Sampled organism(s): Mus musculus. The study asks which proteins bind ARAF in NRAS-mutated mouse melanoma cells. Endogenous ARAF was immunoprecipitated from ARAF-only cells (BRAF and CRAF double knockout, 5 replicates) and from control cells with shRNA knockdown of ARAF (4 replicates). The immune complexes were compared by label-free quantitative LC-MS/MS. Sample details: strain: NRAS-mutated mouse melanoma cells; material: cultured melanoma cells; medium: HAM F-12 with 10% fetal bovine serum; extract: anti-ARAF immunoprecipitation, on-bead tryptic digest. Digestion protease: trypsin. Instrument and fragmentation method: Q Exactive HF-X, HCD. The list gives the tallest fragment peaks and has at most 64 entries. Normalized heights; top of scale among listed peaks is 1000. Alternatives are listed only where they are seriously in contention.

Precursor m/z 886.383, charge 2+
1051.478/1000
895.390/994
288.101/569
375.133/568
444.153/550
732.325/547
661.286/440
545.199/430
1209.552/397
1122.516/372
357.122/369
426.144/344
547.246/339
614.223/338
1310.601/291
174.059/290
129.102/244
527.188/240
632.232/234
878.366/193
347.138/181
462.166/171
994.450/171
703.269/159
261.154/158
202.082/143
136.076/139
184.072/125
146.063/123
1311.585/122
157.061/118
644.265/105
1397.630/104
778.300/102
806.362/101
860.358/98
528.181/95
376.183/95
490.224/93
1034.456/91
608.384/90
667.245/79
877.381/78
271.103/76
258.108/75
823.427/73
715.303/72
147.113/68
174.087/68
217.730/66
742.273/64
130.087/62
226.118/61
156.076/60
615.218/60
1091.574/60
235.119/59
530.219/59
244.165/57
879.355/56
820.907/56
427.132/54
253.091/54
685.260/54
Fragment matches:
mz,ion
1051.478,y10
895.390,y8
288.101,b2
375.133,b3
444.153,b4-H2O
732.325,y7
661.286,y6
545.199,b5-H2O
1209.552,y12
1122.516,y11
357.122,b3-H2O
547.246,y5
1310.601,y13
174.059,b1
129.102,y1-H2O
632.232,b6-H2O
878.366,y8-NH3
347.138,a3
462.166,b4
994.450,y9
703.269,b7-H2O
261.154,y2
202.082,internal NS
136.076,imm(Y)
184.072,internal NS-H2O
146.063,a1
644.265,y6-NH3
1397.630,y14
778.300,b8
376.183,y3
490.224,y4
1034.456,y10-NH3
877.381,b9
715.303,y7-NH3
147.113,y1
174.087,internal NS-CO
130.087,y1-NH3
530.219,y5-NH3
Interpretation: (+42.01)-MNSSTSAGVYANGNDNK
Reliability: 99%
Mods: acetylation on the N-terminus; Monoisotopic mass: 1770.7479 Da; Explained intensity: 80%; Cleavages seen: 16 of 16; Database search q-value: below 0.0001; Protein: Polypyrimidine tract-binding protein 3 (Ptbp3, Q8BHD7); Location: 1-17; Observed mass: 1770.751 Da